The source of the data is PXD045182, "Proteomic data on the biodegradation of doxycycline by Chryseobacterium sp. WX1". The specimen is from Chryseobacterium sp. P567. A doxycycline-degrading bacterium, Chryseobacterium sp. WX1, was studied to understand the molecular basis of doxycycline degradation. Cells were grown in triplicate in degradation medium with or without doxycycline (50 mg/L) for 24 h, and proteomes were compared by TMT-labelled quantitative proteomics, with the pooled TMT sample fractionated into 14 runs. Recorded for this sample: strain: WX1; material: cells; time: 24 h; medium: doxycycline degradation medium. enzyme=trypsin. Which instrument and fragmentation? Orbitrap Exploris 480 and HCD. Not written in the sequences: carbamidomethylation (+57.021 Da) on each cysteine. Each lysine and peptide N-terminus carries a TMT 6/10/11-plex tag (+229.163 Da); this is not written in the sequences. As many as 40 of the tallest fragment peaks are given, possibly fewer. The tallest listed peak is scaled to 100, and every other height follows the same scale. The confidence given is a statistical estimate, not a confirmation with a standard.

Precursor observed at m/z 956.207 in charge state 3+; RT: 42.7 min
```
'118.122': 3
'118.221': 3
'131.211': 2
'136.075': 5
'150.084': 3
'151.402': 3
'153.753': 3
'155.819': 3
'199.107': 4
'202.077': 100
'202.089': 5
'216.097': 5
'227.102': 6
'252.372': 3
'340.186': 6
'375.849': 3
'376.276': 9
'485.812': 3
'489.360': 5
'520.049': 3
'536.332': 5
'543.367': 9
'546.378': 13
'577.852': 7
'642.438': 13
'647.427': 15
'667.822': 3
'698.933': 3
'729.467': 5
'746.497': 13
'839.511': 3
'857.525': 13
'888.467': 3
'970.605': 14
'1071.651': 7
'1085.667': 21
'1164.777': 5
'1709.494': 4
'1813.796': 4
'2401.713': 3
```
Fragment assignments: 376.276 y1 +K | 489.360 y2 +L | 546.378 y3 +G | 647.427 y4 +T | 746.497 y5 +V | 1085.667 y8 +PEI | 543.367 b3 +SLI | 642.438 b4 +V | 729.467 b5 +S | 857.525 b6 +Q | 970.605 b7 +L | 1071.651 b8 +T | 485.812 y7-H2O++ | 839.511 b6-H2O | 199.107 int(TP) | 216.097 int(SQ) | 227.102 int(PE) | 340.186 int(PEI) | 136.075 Imm-Y
Suggested sequence: SLIVSQLTTEESYTPEIVTGLK - high
PTMs: only the fixed ones
Intensity explained: 50%
Cleavages seen: 12 of 21
Neutral mass: 2865.599 Da